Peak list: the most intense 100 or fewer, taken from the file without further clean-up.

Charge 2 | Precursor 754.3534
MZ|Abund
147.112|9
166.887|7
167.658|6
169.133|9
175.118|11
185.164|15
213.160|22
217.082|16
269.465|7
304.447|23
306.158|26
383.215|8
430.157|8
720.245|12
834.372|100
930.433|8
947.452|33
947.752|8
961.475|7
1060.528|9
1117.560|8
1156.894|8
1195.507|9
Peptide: SESSGILPNTTDMR (confident, 99%)
Mods: none | Theoretical neutral mass: 1506.6984 Da | Intensity explained: 59%
Identified fragments: 175.118 is y1; 217.082 is b2; 306.158 is y2; 430.157 is b5-18; 834.372 is y7; 930.433 is y8-17; 947.452 is y8; 1060.528 is y9; 1117.560 is y10

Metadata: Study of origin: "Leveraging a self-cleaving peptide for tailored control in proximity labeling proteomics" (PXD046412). Sample origin: Homo sapiens. The study tests a T2A self-cleaving peptide and a non-cleavable mutant as matched controls for TurboID proximity labeling, so that the protein of interest is present in both experimental and control setups. It is applied to find interactors of the glucocorticoid receptor and the SARS-CoV-2 nucleocapsid and NSP7 proteins in doxycycline-inducible human cells. Sample details: material: cells; extract: streptavidin pull-down of biotinylated proteins. The sample was digested using trypsin. The instrument used was Q Exactive HF. Peaks come from MaxQuant's processed lists, in which most multiply charged fragments are given as 1+.